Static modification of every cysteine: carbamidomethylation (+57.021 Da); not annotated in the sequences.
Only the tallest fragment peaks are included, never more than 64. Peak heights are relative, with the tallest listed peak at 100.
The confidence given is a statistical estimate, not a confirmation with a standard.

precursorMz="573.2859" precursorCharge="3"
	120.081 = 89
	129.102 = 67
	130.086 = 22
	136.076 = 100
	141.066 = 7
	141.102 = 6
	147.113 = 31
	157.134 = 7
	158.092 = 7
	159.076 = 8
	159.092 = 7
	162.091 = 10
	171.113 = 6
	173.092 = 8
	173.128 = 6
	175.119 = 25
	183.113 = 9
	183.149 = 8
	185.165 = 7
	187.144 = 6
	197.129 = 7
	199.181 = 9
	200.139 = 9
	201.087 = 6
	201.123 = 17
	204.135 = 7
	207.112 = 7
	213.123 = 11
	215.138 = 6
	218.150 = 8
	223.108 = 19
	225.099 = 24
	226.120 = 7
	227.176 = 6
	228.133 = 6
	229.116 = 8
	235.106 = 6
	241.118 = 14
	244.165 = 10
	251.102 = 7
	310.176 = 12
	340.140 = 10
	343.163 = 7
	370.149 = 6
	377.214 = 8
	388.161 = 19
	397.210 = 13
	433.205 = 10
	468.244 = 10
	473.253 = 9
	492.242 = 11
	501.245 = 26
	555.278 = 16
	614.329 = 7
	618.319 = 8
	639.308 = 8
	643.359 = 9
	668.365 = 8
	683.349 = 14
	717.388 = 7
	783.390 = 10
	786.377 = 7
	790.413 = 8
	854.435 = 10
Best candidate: HSYIISYADLSASYK - 99%
Error: -0.0 ppm | Neutral mass: 1716.836 Da | Order taken from the database: H1-S2, S6-Y7
Fragment ions: 147.11 = y1, 310.18 = y2, 397.21 = y3, 468.24 = y4, 555.28 = y5, 668.37 = y6, 783.39 = y7, 854.44 = y8, 225.10 = b2, 388.16 = b3, 501.25 = b4, 614.33 = b5, 786.38 = b14++, 129.10 = y1-H2O, 130.09 = y1-NH3, 370.15 = b3-H2O, 683.35 = b6-H2O, 473.25 = a4, 136.08 = Y immonium

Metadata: The peptides come from proteins digested with trypsin. Recorded on Q Exactive.